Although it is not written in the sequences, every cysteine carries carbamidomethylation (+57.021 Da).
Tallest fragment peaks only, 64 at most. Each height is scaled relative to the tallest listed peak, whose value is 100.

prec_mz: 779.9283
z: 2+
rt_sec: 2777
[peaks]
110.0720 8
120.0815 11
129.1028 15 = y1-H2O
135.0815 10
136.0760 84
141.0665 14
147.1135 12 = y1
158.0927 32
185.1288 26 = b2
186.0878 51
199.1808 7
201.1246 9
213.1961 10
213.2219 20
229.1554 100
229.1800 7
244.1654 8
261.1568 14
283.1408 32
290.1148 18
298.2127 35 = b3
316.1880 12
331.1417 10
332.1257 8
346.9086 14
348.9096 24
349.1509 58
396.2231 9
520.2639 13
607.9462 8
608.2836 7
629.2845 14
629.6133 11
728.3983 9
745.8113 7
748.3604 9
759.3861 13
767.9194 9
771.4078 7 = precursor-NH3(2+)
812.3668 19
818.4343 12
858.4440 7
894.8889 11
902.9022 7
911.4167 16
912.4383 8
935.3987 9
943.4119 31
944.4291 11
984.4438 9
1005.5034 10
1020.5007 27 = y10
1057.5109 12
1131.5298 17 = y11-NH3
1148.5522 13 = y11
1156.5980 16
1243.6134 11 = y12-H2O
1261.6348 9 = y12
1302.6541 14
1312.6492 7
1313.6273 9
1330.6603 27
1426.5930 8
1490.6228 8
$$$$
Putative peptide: ALLIQGTESLNNASK
Estimated probability: 90%
PTMs: none; Chemical formula: C66H115N19O24; Calculated monoisotopic mass: 1557.8362 Da; Explained intensity: 16%; Bond coverage: 5 of 14; From protein: Vesicle transport through interaction with t-SNAREs 1B (vti1b, Q7SY45); Protein's organism: Danio rerio; Measured neutral mass: 1557.842 Da; Residues whose order the peaks leave open: A1-L2, G6-S14

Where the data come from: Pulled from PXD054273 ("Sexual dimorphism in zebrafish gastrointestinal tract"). The analysed material came from Danio rerio. Conditions of this sample: material: gastrointestinal tract. The digest was prepared with trypsin. Instrument = Q Exactive HF; fragmentation = HCD.